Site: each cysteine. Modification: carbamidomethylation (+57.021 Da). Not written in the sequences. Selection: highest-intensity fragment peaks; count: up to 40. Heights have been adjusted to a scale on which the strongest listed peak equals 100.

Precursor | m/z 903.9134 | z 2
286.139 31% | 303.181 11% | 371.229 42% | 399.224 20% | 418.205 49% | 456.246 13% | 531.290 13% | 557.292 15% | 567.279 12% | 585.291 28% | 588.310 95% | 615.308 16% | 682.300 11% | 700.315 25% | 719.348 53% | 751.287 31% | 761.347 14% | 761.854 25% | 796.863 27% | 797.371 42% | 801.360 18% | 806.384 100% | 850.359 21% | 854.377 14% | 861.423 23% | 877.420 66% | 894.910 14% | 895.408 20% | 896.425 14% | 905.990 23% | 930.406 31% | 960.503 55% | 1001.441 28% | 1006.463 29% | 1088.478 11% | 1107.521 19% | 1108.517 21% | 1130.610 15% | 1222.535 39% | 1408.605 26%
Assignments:
ion	m/z
y2	303.181
y9	1006.463
y10	1107.521
y11	1222.535
y13	1408.605
y14++	761.347
y15++	796.863
y16++	854.377
b3	286.139
b4	399.224
b5	456.246
b6	585.291
b7	700.315
b8	801.360
b6-H2O	567.279
b7-H2O	682.300
a4	371.229
a6	557.292
prec-H2O++	894.910
prec-NH3++	895.408
y14++ M+1	761.854
y15++ M+1	797.371
y10 M+1	1108.517
Rank 1: VDALGEDTDASMGIEQR (99%)
Modifications: none
Calculated mass: 1805.8102 Da
Error: +1.2 ppm
Matched intensity: 44%
Measured neutral mass: 1805.812 Da
Order taken from the database: D9-E15, Q16-R17

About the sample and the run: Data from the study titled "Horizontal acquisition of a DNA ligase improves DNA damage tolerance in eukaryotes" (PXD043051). The sample was sourced from Adineta vaga. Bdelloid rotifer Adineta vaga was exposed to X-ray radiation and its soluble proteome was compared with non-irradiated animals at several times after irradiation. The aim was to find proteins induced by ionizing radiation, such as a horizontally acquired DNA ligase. Sample details: material: whole animal soluble protein extract. Proteins were digested with trypsin. Acquisition instrument: timsTOF Pro.